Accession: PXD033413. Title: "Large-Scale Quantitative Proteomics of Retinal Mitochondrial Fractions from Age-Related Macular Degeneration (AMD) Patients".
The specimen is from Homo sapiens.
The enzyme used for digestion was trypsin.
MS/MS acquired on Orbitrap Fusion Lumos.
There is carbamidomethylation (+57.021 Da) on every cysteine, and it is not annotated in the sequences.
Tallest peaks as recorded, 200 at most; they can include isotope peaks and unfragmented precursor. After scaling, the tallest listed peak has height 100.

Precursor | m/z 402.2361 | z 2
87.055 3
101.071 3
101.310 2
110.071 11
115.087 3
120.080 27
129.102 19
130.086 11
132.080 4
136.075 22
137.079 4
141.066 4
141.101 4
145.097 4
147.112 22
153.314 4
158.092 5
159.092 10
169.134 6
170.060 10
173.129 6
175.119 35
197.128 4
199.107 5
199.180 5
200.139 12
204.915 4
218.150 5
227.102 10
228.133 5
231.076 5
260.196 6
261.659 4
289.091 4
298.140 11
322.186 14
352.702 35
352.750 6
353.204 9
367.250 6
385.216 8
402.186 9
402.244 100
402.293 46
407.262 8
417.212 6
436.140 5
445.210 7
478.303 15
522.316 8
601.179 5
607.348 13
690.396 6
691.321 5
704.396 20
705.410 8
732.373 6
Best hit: VPEAFLK (0.99)
Modifications: none
Mass error: -1.5 ppm
Source protein: NAD(P)H oxidoreductase RTN4IP1, mitochondrial (RTN4IP1, Q8WWV3)
Position in protein: 375-381
Protein's organism: Homo sapiens
Peak assignments: 120.080 imm F | 129.102 y1-18 | 130.086 y1-17 | 147.112 y1 | 169.134 a2 | 197.128 b2 | 260.196 y2 | 298.140 internal PEA | 352.702 y6^2+ | 353.204 y6^2+ 13C | 407.262 y3 | 445.210 internal PEAF | 478.303 y4 | 607.348 y5 | 704.396 y6